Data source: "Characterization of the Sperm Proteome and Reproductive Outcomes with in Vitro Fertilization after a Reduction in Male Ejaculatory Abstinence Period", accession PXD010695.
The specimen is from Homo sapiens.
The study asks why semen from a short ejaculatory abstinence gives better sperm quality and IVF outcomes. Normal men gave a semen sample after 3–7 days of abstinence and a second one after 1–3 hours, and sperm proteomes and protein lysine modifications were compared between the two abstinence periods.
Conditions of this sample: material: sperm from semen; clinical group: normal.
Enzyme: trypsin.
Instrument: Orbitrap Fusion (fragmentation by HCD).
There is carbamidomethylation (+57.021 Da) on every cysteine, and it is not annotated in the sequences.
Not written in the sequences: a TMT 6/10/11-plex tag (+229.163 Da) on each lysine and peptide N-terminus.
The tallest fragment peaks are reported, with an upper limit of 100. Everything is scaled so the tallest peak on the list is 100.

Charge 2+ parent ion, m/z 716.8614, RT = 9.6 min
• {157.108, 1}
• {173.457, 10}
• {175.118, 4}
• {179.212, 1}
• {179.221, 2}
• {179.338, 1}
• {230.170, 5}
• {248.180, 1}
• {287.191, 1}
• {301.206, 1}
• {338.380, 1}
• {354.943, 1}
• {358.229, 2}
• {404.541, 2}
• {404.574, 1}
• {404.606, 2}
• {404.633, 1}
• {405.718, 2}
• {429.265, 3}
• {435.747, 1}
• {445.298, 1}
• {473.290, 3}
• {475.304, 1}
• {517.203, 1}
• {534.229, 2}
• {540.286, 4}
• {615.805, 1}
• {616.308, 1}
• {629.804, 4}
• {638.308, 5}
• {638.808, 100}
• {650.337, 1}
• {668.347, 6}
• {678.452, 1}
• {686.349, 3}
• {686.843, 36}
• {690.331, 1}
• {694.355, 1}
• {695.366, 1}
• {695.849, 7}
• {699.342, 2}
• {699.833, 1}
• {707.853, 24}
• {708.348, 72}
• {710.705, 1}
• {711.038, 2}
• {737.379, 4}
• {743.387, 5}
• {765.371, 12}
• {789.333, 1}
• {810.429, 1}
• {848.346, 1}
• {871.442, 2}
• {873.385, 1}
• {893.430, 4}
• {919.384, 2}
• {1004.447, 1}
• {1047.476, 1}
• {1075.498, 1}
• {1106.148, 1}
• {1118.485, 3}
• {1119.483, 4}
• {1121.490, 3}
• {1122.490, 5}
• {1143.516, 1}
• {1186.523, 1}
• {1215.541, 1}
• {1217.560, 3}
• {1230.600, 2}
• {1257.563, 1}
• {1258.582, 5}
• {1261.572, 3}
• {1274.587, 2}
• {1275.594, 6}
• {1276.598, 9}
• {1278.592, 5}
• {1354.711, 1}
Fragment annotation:
175.118 y1 +R
540.286 y6
668.347 y7 +Q
1004.447 y11
1075.498 y12 +A
287.191 b1 +G
358.229 b2 +A
429.265 b3 +A
765.371 b7
893.430 b8 +Q
1258.582 b13
157.108 y1-H2O
873.385 y9-NH3
737.379 a7
1230.600 a13
707.853 prec-H2O++
708.348 prec-NH3++
230.170 tag ion
Candidate: GAAGGAEQPGPGGR with a sodium ion in place of a proton (+21.982 Da); the site is not settled 0.35
Neutral mass: 1431.708 Da